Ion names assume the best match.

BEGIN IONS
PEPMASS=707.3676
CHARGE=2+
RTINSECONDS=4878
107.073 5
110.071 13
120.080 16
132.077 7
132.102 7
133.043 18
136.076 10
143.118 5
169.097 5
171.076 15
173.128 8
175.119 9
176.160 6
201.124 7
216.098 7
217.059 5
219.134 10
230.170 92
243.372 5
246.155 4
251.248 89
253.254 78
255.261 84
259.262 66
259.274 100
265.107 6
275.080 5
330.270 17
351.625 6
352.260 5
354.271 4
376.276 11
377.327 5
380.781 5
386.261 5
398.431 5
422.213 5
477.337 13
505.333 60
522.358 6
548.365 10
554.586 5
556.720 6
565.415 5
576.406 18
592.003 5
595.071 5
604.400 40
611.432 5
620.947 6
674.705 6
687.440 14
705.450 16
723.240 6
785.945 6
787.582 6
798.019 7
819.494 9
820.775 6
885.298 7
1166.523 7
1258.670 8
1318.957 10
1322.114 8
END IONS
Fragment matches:
132.102,y1
219.134,y2
505.333,b2
604.400,b3
705.450,b4
819.494,b5
201.124,y2-H2O
687.440,b4-H2O
330.270,a1
477.337,a2
576.406,a3
120.080,Imm-F
133.043,Imm-C(cam)
230.170,tag ion
Interpretation: K[TMT6plex]FVTNC[Carbamidomethyl]TDSI
Match confidence: fairly confident, 85%
PTMs: a TMT 6/10/11-plex tag on K1 and carbamidomethylation on C6 | Formula: C58[13C]4H101N14[15N]O20S | Theoretical neutral mass: 1412.7173 Da | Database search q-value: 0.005 | Species: Mytilus galloprovincialis | Precursor neutral mass: 1412.721 Da

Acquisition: Source species: Mytilus galloprovincialis. Conditions of this sample: run type: fraction series; material: hemocytes; tmt mix: 5 control and 5 Vibrio splendidus infected pools; fraction: high pH fraction 3. Proteolysis was carried out with trypsin. Tandem mass spectra were obtained on LTQ Orbitrap Elite.